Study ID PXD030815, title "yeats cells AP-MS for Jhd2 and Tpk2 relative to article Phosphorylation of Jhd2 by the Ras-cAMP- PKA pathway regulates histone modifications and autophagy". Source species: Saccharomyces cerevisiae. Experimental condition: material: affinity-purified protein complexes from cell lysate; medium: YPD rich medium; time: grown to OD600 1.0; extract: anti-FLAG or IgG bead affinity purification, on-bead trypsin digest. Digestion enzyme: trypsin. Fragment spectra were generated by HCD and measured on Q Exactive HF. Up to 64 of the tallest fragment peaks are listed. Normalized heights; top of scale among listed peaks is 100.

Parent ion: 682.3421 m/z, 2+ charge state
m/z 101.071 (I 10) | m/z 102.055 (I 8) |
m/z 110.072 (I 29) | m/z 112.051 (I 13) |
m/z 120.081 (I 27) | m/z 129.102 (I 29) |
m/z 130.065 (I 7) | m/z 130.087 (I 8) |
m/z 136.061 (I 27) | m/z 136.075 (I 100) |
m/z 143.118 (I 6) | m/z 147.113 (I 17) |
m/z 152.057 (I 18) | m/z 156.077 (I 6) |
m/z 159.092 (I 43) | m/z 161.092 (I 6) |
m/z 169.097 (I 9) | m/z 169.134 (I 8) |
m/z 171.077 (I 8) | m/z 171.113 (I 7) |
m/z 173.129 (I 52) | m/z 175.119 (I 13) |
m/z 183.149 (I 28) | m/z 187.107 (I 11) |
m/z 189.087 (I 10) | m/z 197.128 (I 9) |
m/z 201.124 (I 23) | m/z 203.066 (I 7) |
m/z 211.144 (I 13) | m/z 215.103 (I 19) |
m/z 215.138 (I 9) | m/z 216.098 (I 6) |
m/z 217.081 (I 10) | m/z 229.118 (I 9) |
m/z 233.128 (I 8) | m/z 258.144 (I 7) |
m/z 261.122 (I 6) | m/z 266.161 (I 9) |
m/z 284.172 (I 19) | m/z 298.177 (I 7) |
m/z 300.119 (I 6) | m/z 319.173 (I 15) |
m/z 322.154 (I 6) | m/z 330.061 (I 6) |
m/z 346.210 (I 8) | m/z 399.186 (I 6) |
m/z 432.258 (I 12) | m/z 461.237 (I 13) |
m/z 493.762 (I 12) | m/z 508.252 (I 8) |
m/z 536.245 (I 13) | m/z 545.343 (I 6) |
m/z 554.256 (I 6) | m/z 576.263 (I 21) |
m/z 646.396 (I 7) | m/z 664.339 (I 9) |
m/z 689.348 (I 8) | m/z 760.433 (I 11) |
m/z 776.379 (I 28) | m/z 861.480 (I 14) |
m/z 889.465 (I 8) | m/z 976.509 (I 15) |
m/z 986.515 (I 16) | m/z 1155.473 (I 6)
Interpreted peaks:
147.113	y1+ +K
346.210	y3+ +AQ
461.237	y4+ +D
576.263	y5+ +N[Deamidated]
689.348	y6+ +L
776.379	y7+ +S
889.465	y8+ +I
986.515	y9+ +P
493.762	y9++
215.103	b2+ +VD
129.102	y1-H2O+
130.087	y1-NH3+
258.144	y2-NH3+
187.107	a2+
298.177	int. PIS
101.071	immonium Q
136.075	immonium Y
Peptide: VDYPISLN[Deamidated]DAQK
Chance of being right: 0.99
PTMs: deamidation on N8; Chemical formula: C60H94N14O22; Theoretical neutral mass: 1362.6667 Da; Precursor error: +2.2 ppm; Intensity explained: 35%; Bond coverage: 9 of 11; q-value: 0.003; Source protein: Protein SIS1 (SIS1, P25294); Protein positions: 334-345; Organism: Saccharomyces cerevisiae; Neutral mass: 1362.670 Da; Order not fixed by the main ion series: V1-D2, A10-Q11